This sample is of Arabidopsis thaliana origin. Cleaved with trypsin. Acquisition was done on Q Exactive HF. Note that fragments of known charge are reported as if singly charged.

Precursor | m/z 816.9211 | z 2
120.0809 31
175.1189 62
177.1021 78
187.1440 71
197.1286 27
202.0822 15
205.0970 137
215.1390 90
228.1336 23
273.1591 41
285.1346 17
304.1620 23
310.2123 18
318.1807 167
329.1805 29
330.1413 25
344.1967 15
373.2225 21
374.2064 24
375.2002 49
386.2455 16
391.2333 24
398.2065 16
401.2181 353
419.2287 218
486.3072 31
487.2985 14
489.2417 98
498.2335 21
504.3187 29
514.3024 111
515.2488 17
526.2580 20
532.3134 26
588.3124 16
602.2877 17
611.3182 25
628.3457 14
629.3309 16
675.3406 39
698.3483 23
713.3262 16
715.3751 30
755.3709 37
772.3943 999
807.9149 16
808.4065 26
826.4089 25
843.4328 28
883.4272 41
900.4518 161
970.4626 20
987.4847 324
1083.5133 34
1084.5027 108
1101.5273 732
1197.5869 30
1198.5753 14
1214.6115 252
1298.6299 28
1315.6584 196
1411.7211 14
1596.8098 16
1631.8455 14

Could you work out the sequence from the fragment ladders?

Precursor m/z 816.9211 at 2+ works out to 1631.828 Da neutral mass.

y series, C-terminal end first, starting from the mass of water plus a proton (19.018):
y1 175.1189: +156.1011 = R
y2 304.1620: +129.0431 = E
y3 375.2002: +71.0382 = A
y4 489.2417: +114.0415 = N
y5 588.3124: +99.0707 = V
y6 675.3406: +87.0282 = S
y7 772.3943: +97.0537 = P
y8 900.4518: +128.0575 = Q
y9 987.4847: +87.0329 = S
y10 1101.5273: +114.0426 = N
y11 1214.6115: +113.0842 = L/I
y12 1315.6584: +101.0469 = T
Intact peptide (MH+) less the final y ion: 317.18 = a gap, left open

b series from the N-terminal end, starting value H+ (1.007):
b2 205.0970: +204.0897 = maybe F + G; order not shown
b3 318.1807: +113.0837 = L/I
b4 419.2287: +101.0480 = T
b5 532.3134: +113.0847 = L/I

Combined: <204.0897>LTLNSQPSVNAER. These steps give only the mass of each gap. L stands for leucine or isoleucine, which have the same mass.

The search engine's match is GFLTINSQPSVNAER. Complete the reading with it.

GF weighs 204.090, for the gap of 204.0897.
Peptide mass: 1631.827 Da (calculated).

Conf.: confident
Peak annotations: 120.0809 imm F, 175.1189 y1, 177.1021 a2, 187.1440 internal-LT-CO, 197.1286 internal-LT-H2O, 202.0822 internal-NS, 205.0970 b2, 215.1390 internal-LT, 228.1336 internal-IN, 304.1620 y2, 318.1807 b3, 329.1805 internal-TIN, 330.1413 internal-NSQ, 375.2002 y3, 391.2333 a4, 398.2065 internal-PSVN, 401.2181 b4-H2O, 419.2287 b4, 489.2417 y4, 504.3187 a5, 514.3024 b5-H2O, 532.3134 b5, 588.3124 y5, 628.3457 b6-H2O, 629.3309 b6-NH3, 675.3406 y6, 715.3751 b7-H2O, 755.3709 y7-NH3, 772.3943 y7, 807.9149 p-H2O 2+, 808.4065 p-NH3 2+, 843.4328 b8-H2O, 883.4272 y8-NH3, 900.4518 y8, 970.4626 y9-NH3, 987.4847 y9, 1083.5133 y10-H2O, 1084.5027 y10-NH3, 1101.5273 y10, 1197.5869 y11-NH3, 1214.6115 y11, 1298.6299 y12-NH3, 1315.6584 y12, 1411.7211 y13-NH3